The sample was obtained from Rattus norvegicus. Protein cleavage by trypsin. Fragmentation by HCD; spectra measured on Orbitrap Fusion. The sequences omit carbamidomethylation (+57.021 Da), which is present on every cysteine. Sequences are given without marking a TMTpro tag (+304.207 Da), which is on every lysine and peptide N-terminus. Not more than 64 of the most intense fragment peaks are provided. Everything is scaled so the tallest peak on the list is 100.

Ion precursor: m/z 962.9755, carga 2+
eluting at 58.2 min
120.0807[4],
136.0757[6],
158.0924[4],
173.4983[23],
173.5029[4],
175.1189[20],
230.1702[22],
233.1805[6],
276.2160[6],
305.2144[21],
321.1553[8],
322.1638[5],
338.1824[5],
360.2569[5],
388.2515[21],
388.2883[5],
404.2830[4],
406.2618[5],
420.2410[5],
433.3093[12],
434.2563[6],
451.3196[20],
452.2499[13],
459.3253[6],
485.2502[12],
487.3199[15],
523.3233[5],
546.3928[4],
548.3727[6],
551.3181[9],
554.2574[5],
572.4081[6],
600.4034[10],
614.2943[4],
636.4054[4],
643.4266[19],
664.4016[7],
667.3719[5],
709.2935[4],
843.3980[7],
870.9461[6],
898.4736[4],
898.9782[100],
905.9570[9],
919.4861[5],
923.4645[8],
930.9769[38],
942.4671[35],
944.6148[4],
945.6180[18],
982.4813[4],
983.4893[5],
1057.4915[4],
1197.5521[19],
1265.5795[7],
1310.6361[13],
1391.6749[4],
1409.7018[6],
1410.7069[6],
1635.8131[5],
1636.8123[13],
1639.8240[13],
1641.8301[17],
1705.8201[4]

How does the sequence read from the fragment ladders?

With m/z 962.9755 and charge 2+, the precursor has a neutral mass of 1923.936 Da.

y ions read from the C-terminal end; the starting point is water plus a proton (19.018):
y1 175.1189: +156.1011 = R
y2 338.1824: +163.0635 = Y
y3 485.2502: +147.0678 = F
y4 614.2943: +129.0441 = E
y? 843.3980: +229.1037 = tentatively Q + T, order unknown
y? 942.4671: +99.0691 = V
y? 1057.4915: +115.0244 = D
Delta mass, final y ion to intact peptide (MH+): 867.45 = a gap, not read here

Beginning at a proton (1.007), read the b ions from the N-terminus:
b1 452.2499: +451.2426 = M(+15.99) with the terminal +304.21
b2 551.3181: +99.0682 = V
b3 664.4016: +113.0835 = L/I
b? 983.4893: +319.0877 = a gap, not read here

From b 664.4016, y 1057.4915 and the neutral mass: 204.06 = tentatively G + M(+15.99), order unknown

The steps fix M[Oxidation]VL[204.06]DV[229.1037]EFYR, where a mass stands for residues that they leave open. Each L may be isoleucine.

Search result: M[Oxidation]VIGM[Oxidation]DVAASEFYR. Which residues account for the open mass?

Gap 204.06 -> GM[Oxidation] (204.057)
Gap 229.1037 -> AAS (229.106)
The peptide's calculated mass is 1923.940 Da.

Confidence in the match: secure
Peak identities: F immonium = 120.0807, Y immonium = 136.0757, y1-NH3 = 158.0924, y1 = 175.1189, whole tag = 305.2144, y2-NH3 = 321.1553, y2 = 338.1824, b1 = 452.2499, y3 = 485.2502, b2-CH4SO = 487.3199, a2 = 523.3233, b2 = 551.3181, b3-CH4SO = 600.4034, y4 = 614.2943, a3 = 636.4054, b3 = 664.4016, y7 = 843.3980, b6-CH4SO = 919.4861, parent-CH4SO^2 = 930.9769, y8 = 942.4671, b6 = 983.4893, y9 = 1057.4915, y11-CH4SO = 1197.5521, y12-CH4SO = 1310.6361, y13-CH4SO = 1409.7018, y13-CH4SO iso1 = 1410.7069